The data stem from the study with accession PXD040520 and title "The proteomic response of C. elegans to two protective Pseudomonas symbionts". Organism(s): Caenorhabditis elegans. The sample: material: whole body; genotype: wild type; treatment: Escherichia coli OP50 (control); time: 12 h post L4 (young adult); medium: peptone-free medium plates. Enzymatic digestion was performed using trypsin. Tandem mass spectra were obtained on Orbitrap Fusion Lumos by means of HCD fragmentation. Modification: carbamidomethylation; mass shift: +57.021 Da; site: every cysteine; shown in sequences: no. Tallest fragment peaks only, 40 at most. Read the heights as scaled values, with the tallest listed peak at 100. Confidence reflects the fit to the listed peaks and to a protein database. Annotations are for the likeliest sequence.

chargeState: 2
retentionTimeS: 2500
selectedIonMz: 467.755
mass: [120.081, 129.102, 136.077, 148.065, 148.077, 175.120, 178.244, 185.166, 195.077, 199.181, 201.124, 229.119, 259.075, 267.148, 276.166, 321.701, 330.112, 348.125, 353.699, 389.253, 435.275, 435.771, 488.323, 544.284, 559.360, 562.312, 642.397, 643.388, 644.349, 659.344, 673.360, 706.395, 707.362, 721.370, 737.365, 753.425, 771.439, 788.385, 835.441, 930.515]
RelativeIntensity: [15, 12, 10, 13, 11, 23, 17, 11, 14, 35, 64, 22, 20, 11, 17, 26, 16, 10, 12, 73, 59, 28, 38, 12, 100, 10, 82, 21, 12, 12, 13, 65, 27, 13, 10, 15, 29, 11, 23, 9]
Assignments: 175.120 y1 +R; 276.166 y2 +T; 389.253 y3 +L; 488.323 y4 +V; 559.360 y5 +A; 706.395 y6 +M[Oxidation]; 353.699 y6++; 835.441 y7 +E; 229.119 b2 +VE; 659.344 b6; 642.397 y6-CH4SO; 321.701 y6-CH4SO++; 771.439 y7-CH4SO; 201.124 a2; 330.112 internal-EM[Oxidation]A-H2O; 348.125 internal-EM[Oxidation]A
Possible peptides:
1. VEM[Oxidation]AVLTR (confident, 99%)
PTMs: oxidation on M3; Theoretical neutral mass: 933.4954 Da; Matched intensity: 60%; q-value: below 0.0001; Protein's organism: Caenorhabditis elegans; Stretches of unproven order: none